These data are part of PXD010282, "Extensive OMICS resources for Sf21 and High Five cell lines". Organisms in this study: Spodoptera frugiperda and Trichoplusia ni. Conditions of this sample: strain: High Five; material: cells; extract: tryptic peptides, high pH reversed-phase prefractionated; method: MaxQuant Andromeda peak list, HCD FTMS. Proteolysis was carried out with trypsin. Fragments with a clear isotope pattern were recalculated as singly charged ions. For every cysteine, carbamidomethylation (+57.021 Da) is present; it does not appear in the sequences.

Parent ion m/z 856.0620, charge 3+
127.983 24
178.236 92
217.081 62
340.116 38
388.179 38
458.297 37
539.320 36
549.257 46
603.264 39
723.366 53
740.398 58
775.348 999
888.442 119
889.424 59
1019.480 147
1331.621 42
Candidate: NSPLTNIMMSELSEMIPEEEGSK
Est. probability: 0.90
PTMs: none
Elemental formula: C106H176N26O41S3
Cleavages seen: 6 of 22
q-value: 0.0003
Measured neutral mass: 2565.164 Da
Residues the ladder does not order: N1-I7, M8-L12, S13-E14, P17-E18, E19-K23
Annotated peaks: 217.08 is SE internal | 388.18 is y7^2 | 539.32 is PLTNI internal | 549.26 is y5 | 723.37 is b7-NH3 | 740.40 is b7 | 775.35 is y7 | 888.44 is y8 | 1019.48 is y9 | 1331.62 is b12